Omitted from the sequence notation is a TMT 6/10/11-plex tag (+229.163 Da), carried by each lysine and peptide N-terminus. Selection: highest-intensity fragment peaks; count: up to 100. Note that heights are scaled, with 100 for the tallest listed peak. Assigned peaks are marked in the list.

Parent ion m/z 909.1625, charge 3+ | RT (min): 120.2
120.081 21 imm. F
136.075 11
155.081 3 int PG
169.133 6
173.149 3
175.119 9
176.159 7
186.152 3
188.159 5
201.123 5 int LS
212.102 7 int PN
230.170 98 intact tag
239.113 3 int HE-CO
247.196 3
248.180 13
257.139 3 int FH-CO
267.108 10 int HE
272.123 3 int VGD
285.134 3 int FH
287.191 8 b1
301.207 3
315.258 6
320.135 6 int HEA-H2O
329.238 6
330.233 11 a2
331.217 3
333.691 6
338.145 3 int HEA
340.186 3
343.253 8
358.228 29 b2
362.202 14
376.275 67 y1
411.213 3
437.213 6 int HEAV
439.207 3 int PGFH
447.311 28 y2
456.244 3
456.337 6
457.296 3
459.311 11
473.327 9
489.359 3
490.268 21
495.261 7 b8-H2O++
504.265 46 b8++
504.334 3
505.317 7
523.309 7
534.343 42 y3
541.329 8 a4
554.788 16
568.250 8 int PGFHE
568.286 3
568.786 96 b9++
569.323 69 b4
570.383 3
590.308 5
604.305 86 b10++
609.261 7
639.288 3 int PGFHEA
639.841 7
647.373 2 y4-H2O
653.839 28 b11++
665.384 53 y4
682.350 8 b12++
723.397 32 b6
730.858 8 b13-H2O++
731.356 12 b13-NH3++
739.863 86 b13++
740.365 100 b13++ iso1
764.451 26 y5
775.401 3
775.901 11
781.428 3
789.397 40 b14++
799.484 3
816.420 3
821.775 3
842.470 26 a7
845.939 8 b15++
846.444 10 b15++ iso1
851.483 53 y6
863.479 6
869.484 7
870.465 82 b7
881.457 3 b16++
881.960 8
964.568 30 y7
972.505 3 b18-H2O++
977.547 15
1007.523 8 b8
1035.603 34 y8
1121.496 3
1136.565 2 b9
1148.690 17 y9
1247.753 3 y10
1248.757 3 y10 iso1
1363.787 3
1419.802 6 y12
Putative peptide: GAPNPGFHEAVGDVIALSVMSAK (prob. 99%)
Molecular formula: C116[13C]8H199N29[15N]2O35S
Calculated monoisotopic mass: 2724.4675 Da
Precursor mass error: -0.7 ppm
Share of listed intensity explained: 82%
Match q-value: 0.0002
Taxon: Drosophila melanogaster
Measured neutral mass: 2724.466 Da
Stretches of unproven order: P3-N4, P5-G6

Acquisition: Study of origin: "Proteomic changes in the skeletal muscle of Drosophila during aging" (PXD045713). Sample from Drosophila melanogaster. Recorded for this sample: run type: fraction series; strain: w1118; material: thorax (skeletal muscle), male; mixed conditions: age 1 week and 8 weeks; fraction: 1. Proteolysis was carried out with trypsin. MS instrument: Orbitrap Fusion | fragmentation: HCD.